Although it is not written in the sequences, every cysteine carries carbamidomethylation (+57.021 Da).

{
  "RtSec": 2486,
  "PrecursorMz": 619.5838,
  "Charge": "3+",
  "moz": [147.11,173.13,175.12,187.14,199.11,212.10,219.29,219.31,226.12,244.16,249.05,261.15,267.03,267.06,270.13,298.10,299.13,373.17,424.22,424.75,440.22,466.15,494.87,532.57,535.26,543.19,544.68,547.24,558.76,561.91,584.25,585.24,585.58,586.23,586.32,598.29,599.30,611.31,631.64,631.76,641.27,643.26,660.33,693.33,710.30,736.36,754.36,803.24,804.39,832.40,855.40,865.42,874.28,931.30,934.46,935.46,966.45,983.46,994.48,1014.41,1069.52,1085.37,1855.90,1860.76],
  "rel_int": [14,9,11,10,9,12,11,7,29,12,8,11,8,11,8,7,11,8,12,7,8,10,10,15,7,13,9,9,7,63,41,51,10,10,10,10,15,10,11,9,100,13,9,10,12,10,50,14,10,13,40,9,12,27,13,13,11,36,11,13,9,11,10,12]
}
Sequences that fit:
1) CSHCQ[Deamidated]EAGATLGCYNK - 0.99
Modified residues: deamidation on Q5 | Elemental formula: C73H113N23O28S3 | Calculated mass: 1855.7288 Da | Error: +0.4 ppm | Species: Homo sapiens | Order not shown by the fragments: C1-E6
Marked peaks:
641.27: y5
754.36: y6
584.25: y4
855.40: y7
983.46: y9
931.30: b8
803.24: b6
147.11: y1
543.19: b10-H2O++
424.22: y3
874.28: b7
261.15: y2
1085.37: b10-H2O
466.15: b8++

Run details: Species sampled: Homo sapiens. Experimental condition: strain: NB4; material: cells; medium: RPMI-1640; method: label-free nanoLC-MS/MS, Q Exactive, Top10 HCD. Peptides were produced with trypsin as the protease. The peptide ions were fragmented by HCD.